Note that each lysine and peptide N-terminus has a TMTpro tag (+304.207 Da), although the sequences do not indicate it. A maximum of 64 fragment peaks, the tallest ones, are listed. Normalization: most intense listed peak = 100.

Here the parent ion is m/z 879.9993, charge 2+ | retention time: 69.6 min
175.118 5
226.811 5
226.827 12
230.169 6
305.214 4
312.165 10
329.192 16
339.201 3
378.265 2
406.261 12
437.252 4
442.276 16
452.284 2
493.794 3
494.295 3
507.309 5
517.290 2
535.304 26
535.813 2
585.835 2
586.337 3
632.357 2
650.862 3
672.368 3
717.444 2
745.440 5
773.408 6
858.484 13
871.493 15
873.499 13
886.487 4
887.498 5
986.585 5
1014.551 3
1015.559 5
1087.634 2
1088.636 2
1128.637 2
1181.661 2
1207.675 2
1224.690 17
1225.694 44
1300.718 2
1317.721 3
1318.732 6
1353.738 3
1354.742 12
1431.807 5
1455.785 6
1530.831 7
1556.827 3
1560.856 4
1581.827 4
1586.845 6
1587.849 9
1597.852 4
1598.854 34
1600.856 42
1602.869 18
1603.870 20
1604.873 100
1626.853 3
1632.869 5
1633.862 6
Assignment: TEPLQITTELPGR
Estimated confidence: confident
Other candidates: -
Elemental formula: C71[13C]7H132N18[15N]2O25; Precursor mass error: -0.4 ppm; Share of listed intensity explained: 31%; Observed mass: 1757.984 Da
Peak identities: 175.118 -> y1, 329.192 -> y3, 442.276 -> y4, 672.368 -> y6, 773.408 -> y7, 1014.551 -> y9, 1224.690 -> y11, 1353.738 -> y12, 406.261 -> b1, 535.304 -> b2, 632.357 -> b3, 745.440 -> b4, 873.499 -> b5, 986.585 -> b6, 1087.634 -> b7, 1317.721 -> b9, 312.165 -> y3-NH3, 1207.675 -> y11-NH3, 517.290 -> b2-H2O, 378.265 -> a1, 507.309 -> a2, 717.444 -> a4, 871.493 -> precursor-NH3²⁺, 339.201 -> internal PLQ, 452.284 -> internal PLQI, 305.214 -> intact tag, 1088.636 -> b7+i

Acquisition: The peptides result from digestion with trypsin. Measured on Orbitrap Fusion Lumos.